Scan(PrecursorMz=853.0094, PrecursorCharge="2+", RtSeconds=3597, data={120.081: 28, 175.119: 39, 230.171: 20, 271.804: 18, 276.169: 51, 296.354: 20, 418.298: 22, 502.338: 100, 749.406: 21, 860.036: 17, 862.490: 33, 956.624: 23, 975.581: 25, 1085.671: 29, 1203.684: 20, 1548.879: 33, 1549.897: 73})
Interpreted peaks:
ion	m/z
y4	502.34
y2	276.17
y1	175.12
b5	862.49
y9	1085.67
b6	975.58
y8	956.62
b1	418.30
b4	749.41
b8	1203.68
Top candidate: [+304.2071]-LSDEILIDILTR
Confidence: secure
Modifications: a TMTpro tag on the N-terminus | Formula: C70[13C]7H134N16[15N]2O24 | Precursor error: +2.8 ppm | Share of listed intensity explained: 64% | Backbone bonds with an ion: 8 of 11 | Taxon: Mus musculus | Neutral mass: 1704.004 Da | Stretches of unproven order: S2-D3, I7-D8

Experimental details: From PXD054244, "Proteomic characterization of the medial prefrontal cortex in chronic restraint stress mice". Derived from Mus musculus. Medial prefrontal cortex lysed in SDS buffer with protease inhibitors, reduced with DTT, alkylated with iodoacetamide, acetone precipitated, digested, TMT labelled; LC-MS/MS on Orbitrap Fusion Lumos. Recorded for this sample: material: medial prefrontal cortex. Digestion of the proteins employed trypsin. The instrument in this experiment was Orbitrap Fusion Lumos.